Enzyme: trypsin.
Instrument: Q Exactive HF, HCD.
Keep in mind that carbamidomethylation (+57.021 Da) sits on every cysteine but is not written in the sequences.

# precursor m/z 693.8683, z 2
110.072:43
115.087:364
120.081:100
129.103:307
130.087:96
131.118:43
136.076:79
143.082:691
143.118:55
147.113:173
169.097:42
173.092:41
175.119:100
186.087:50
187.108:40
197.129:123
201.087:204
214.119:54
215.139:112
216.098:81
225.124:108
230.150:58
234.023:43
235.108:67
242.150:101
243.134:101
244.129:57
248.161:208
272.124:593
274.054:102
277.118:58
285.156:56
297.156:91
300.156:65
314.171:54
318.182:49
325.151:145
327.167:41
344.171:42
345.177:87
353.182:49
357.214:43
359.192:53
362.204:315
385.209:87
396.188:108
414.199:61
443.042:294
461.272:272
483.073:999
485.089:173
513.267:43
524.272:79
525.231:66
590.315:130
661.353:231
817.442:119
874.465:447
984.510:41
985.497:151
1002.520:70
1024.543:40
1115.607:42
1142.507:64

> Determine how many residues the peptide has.
14 residues in total.

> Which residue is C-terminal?
K = lysine.

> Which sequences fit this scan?
AAELQGGVAEVNTK (0.99)

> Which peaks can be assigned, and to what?
a2+: 115.087
y1-H2O+: 129.103
y1-NH3+: 130.087
b2+: 143.082
y1+: 147.113
int(AE-CO): 173.092
int(QG): 186.087
int(AE): 201.087
int(VN): 214.119
int(EL-CO): 215.139
int(NT): 216.098
int(EL-H2O): 225.124
y2-H2O+: 230.150
int(LQ): 242.150
int(EL): 243.134
a3+: 244.129
y2+: 248.161
b3+: 272.124
int(GGVA): 285.156
int(VAE): 300.156
int(AEL): 314.171
y3-NH3+: 345.177
a4+: 357.214
y3+: 362.204
b4+: 385.209
int(AEVN): 414.199
y4+: 461.272
b5+: 513.267
y5+: 590.315
y6+: 661.353
y8+: 817.442
y9+: 874.465
y10-H2O+: 984.510
y10-NH3+: 985.497
y10+: 1002.520
y11+: 1115.607